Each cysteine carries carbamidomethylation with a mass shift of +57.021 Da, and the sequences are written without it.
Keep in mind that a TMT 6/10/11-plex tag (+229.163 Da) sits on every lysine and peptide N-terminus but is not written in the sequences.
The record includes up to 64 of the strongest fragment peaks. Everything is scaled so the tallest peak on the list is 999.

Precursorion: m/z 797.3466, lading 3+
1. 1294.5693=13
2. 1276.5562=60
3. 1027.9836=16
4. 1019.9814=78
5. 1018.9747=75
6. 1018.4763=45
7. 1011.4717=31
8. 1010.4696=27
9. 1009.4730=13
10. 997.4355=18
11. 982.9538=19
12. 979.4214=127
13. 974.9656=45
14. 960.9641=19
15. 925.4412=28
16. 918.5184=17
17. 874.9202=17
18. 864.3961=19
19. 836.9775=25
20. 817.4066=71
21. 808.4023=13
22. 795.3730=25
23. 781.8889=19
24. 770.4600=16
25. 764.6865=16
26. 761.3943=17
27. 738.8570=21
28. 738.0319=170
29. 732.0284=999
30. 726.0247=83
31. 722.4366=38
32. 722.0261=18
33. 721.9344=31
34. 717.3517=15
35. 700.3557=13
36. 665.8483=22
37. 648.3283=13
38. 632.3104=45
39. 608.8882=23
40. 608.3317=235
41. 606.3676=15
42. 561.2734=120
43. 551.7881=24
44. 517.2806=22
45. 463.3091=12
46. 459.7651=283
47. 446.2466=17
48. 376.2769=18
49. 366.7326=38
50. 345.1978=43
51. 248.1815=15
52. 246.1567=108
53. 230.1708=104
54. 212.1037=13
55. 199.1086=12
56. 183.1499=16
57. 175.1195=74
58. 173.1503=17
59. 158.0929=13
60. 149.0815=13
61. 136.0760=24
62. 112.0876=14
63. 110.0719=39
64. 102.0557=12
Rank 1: DTDAYS(ph)DLS(ph)DGEKEAR [high]
Chemical formula: C87[13C]8H152N22[15N]2O43P2; Calculated monoisotopic mass: 2389.0129 Da; Precursor mass error: +2.1 ppm; Backbone bonds with an ion: 10 of 15; Protein: Protein FAM131B (Fam131b, Q3TY60); Residues: 109-124; Measured neutral mass: 2389.018 Da; Order not shown by the fragments: S6-S9, G11-E12, K13-E14
Fragment assignments:
1. 1294.5693=13 (unassigned)
2. 1276.5562=60 (unassigned)
3. 1027.9836=16 (unassigned)
4. 1019.9814=78 (unassigned)
5. 1018.9747=75 (unassigned)
6. 1018.4763=45 (unassigned)
7. 1011.4717=31 (unassigned)
8. 1010.4696=27 (unassigned)
9. 1009.4730=13 (unassigned)
10. 997.4355=18 (unassigned)
11. 982.9538=19 (unassigned)
12. 979.4214=127 (b7-H3PO4)
13. 974.9656=45 (unassigned)
14. 960.9641=19 (unassigned)
15. 925.4412=28 (unassigned)
16. 918.5184=17 (y6)
17. 874.9202=17 (unassigned)
18. 864.3961=19 (b6-H3PO4)
19. 836.9775=25 (unassigned)
20. 817.4066=71 (unassigned)
21. 808.4023=13 (unassigned)
22. 795.3730=25 (b5)
23. 781.8889=19 (unassigned)
24. 770.4600=16 (unassigned)
25. 764.6865=16 (precursor-H3PO4 3+)
26. 761.3943=17 (unassigned)
27. 738.8570=21 (unassigned)
28. 738.0319=170 (unassigned)
29. 732.0284=999 (unassigned)
30. 726.0247=83 (unassigned)
31. 722.4366=38 (unassigned)
32. 722.0261=18 (unassigned)
33. 721.9344=31 (unassigned)
34. 717.3517=15 (unassigned)
35. 700.3557=13 (unassigned)
36. 665.8483=22 (y10-H3PO4 2+)
37. 648.3283=13 (unassigned)
38. 632.3104=45 (b4)
39. 608.8882=23 (unassigned)
40. 608.3317=235 (y9-H3PO4 2+)
41. 606.3676=15 (unassigned)
42. 561.2734=120 (b3)
43. 551.7881=24 (y8-H3PO4 2+)
44. 517.2806=22 (y7 2+)
45. 463.3091=12 (unassigned)
46. 459.7651=283 (y6 2+)
47. 446.2466=17 (b2)
48. 376.2769=18 (unassigned)
49. 366.7326=38 (y4 2+)
50. 345.1978=43 (b1)
51. 248.1815=15 (unassigned)
52. 246.1567=108 (y2)
53. 230.1708=104 (tag ion)
54. 212.1037=13 (unassigned)
55. 199.1086=12 (unassigned)
56. 183.1499=16 (unassigned)
57. 175.1195=74 (y1)
58. 173.1503=17 (unassigned)
59. 158.0929=13 (y1-NH3)
60. 149.0815=13 (unassigned)
61. 136.0760=24 (imm(Y))
62. 112.0876=14 (imm(R-NH3))
63. 110.0719=39 (unassigned)
64. 102.0557=12 (imm(E))

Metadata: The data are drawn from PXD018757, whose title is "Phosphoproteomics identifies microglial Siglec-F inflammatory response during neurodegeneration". The sample was taken from Mus musculus. Sample details: method: TMT labelled, phosphopeptide enrichment, LC-MS/MS. Cleaved with trypsin. The technique used to fragment the peptides was HCD.